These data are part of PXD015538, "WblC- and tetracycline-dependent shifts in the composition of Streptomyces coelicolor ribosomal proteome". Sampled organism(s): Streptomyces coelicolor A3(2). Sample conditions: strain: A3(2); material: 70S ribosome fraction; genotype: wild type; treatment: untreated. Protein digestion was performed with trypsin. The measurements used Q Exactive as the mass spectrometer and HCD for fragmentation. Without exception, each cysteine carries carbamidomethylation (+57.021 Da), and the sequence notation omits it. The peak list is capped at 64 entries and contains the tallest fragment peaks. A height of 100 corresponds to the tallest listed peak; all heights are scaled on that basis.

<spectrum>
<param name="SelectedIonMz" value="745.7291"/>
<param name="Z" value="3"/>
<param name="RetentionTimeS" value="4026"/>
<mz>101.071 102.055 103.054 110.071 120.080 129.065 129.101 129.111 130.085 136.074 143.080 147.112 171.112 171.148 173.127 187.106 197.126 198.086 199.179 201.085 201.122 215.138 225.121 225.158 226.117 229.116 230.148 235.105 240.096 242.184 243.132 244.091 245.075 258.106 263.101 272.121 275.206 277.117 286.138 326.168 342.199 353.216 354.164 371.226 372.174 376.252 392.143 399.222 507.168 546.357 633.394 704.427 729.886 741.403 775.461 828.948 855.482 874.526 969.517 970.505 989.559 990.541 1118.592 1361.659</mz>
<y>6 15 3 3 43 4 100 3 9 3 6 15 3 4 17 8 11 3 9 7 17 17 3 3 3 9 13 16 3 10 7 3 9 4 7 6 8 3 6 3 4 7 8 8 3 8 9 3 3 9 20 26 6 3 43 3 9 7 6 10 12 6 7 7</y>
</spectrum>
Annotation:
mz,ion
101.071,imm Q
102.055,imm E
120.080,imm F
129.101,y1-H2O
130.085,y1-NH3
147.112,y1
225.158,b2-NH3
242.184,b2
275.206,y2
286.138,int(DVA)
353.216,b3-H2O
354.164,int(ELE-H2O)
371.226,b3
372.174,int(ELE)
376.252,y3
392.143,int(DFE)
507.168,int(DFED)
546.357,y5
633.394,y6
704.427,y7
741.403,b6
775.461,y8
874.526,y9
969.517,b8
989.559,y10
1118.592,y11
Match: LKELEQIDFEDVAASGLTKK as its M+1 isotope [moderate]; LKELEQ[Deamidated]IDFEDVAASGLTKK [very weak]
The extra dalton could be deamidation or an isotope peak.
Organism: Streptomyces coelicolor
Measured neutral mass: 2234.165 Da (M+1 peak)